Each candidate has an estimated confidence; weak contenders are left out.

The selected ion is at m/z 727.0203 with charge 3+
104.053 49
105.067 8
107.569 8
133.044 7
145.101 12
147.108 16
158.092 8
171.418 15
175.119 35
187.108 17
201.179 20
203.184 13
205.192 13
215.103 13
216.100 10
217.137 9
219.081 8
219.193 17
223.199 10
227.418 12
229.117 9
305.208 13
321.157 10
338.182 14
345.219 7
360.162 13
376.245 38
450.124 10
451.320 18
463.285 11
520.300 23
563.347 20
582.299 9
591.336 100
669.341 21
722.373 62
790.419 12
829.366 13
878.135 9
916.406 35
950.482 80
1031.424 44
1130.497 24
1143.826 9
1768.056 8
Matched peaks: y1+ = 175.119, y2+ = 338.182, y4+ = 582.299, y5+ = 669.341, y6+ = 829.366, y7+ = 916.406, y8+ = 1031.424, y9+ = 1130.497, b1+ = 376.245, b2+ = 463.285, b3+ = 520.300, b4+ = 591.336, b5+ = 722.373, b7+ = 950.482, y1-NH3+ = 158.092, y2-NH3+ = 321.157, a4+ = 563.347, int DV-CO = 187.108, int DV = 215.103, int SM = 219.081, int LD = 229.117, int DSC[+57.0215]S = 450.124, M immonium = 104.053, C(cam) immonium = 133.044
Suggested sequence: [+304.2054]-ASGAMLDVVDSC[+57.0215]SMLYR 0.99
Modifications: an iTRAQ 8-plex tag on the N-terminus and carbamidomethylation on C12
Calculated mass: 2178.0426 Da
Cleavages seen: 14 of 16
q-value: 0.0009

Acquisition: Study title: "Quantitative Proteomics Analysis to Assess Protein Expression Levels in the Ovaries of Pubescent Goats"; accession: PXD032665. Organism: Capra hircus. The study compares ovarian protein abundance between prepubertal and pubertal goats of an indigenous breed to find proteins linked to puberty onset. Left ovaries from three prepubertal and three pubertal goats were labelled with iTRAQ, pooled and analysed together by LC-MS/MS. The sample: strain: Anhui white goat; material: ovary; itraq mix: prepubertal and pubertal ovaries. Enzyme: trypsin. Spectra were acquired on Q Exactive HF.